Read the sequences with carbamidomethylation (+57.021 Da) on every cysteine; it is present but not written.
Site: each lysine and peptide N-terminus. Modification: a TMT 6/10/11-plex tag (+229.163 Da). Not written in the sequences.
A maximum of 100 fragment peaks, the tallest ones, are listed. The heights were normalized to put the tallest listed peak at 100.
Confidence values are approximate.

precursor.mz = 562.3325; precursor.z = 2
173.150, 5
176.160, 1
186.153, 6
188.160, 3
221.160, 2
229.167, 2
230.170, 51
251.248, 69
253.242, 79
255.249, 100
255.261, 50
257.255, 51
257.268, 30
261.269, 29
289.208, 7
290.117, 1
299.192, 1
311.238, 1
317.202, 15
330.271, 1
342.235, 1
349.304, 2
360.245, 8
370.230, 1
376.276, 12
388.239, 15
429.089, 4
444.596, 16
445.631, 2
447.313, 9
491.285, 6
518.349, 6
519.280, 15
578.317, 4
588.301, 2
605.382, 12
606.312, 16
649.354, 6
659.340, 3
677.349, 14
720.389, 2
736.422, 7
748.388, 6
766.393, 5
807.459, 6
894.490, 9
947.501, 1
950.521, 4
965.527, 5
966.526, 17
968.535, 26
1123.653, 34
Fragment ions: 376.276 y1 +K; 447.313 y2 +A; 518.349 y3 +A; 605.382 y4 +S; 807.459 y6 +MA; 317.202 b1 +S; 519.280 b3 +MA; 606.312 b4 +S; 677.349 b5 +A; 748.388 b6 +A; 588.301 b4-H2O; 659.340 b5-H2O; 289.208 a1; 491.285 a3; 578.317 a4; 649.354 a5; 720.389 a6; 1123.653 precursor; 230.170 intact tag
Sequences that fit:
  SMASAAK (prob. 0.65)
  MSASAAK (prob. 0.10)
These differ by one swap of neighbours.
Neutral mass: 1122.650 Da

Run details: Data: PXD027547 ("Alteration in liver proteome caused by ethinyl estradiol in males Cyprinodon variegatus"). Taxon: Cyprinodon variegatus. Conditions of this sample: run type: fraction series; material: liver; sex: male; TMT mix: 5 ethinyl estradiol 100 ng/L pools and 5 solvent control (DMSO) pools; time: 7 days exposure. The enzyme used for digestion was trypsin. Note that the instrument was LTQ Orbitrap Elite.